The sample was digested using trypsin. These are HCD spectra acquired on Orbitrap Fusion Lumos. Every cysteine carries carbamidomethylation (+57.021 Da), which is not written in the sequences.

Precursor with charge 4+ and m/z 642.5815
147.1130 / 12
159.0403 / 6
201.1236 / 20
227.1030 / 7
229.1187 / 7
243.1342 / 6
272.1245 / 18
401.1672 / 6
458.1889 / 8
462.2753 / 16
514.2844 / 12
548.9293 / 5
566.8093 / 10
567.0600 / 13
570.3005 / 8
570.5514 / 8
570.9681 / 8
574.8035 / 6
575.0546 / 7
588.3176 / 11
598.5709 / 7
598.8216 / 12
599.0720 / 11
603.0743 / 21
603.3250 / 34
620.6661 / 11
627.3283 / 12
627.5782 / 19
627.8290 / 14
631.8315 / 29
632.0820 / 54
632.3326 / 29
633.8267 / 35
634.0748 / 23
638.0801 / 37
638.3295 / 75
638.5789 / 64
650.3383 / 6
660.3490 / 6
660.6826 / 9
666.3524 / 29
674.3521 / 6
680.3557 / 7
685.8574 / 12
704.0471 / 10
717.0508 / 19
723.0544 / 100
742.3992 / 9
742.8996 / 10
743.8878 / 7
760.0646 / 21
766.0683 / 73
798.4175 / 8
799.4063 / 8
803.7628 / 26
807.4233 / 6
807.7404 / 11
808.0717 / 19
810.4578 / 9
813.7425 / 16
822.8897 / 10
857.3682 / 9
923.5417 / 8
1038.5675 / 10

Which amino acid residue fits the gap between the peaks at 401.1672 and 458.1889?
They sit 57.0217 apart, and that matches glycine (G) (residue mass 57.0215).

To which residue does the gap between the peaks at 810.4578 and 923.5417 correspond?
The residue mass of leucine or isoleucine (L/I) is 113.0841, which matches the gap of 113.0839.

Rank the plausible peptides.
(carb)-DLEGLHRAEQSLHDLQERLHK
P(correct): 0.85
Other contenders: something unlisted (0.15)

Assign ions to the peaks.
147.1130 y1 | 159.0403 b1 | 201.1236 int(SL) | 229.1187 int(DL) | 243.1342 int(LE) | 272.1245 b2 | 401.1672 b3 | 458.1889 b4 | 462.2753 y7^2 | 548.9293 b14^3 | 574.8035 y19^4 | 575.0546 y19^4 iso1 | 588.3176 y9^2 | 603.0743 y20^4 | 603.3250 y20^4 iso1 | 620.6661 y15^3 | 638.0801 prec-H2O^4 | 638.3295 prec-NH3^4 | 638.5789 prec-NH3^4 iso1 | 666.3524 y16^3 | 704.0471 y17^3 | 723.0544 y18^3 | 743.8878 y12-NH3^2 | 766.0683 y19^3 | 803.7628 y20^3 | 807.7404 b20^3 | 808.0717 b20^3 iso1 | 810.4578 y6 | 822.8897 b14^2 | 923.5417 y7 | 1038.5675 y8